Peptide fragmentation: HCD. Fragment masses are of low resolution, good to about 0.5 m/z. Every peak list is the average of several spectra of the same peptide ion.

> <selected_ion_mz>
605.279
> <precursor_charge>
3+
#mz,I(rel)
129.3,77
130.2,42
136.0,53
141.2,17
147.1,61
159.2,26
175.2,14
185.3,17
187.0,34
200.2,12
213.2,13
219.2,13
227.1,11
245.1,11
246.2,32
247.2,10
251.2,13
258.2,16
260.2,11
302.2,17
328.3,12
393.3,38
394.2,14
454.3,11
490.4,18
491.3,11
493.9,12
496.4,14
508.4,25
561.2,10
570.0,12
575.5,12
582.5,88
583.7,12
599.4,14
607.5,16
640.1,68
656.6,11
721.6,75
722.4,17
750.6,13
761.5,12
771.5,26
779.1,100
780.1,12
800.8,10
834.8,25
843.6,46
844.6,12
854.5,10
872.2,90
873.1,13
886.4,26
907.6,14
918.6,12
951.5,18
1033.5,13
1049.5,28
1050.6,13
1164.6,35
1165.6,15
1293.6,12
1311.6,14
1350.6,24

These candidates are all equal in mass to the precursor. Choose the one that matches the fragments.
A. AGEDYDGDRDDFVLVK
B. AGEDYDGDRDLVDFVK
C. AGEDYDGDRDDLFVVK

Result: B, AGEDYDGDRDLVDFVK.

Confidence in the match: confident, 99%
Fragment matches: imm Y 136.0 | y1 147.1 | y2 246.2 | b3 258.2 | y3 393.3 | y3 iso1 394.2 | b9^2 490.4 | y8^2 496.4 | y4 508.4 | y10^2 582.5 | parent-H2O^3 599.4 | y5 607.5 | y11^2 640.1 | y12^2 721.6 | y13^2 779.1 | y14^2 843.6 | y15^2 872.2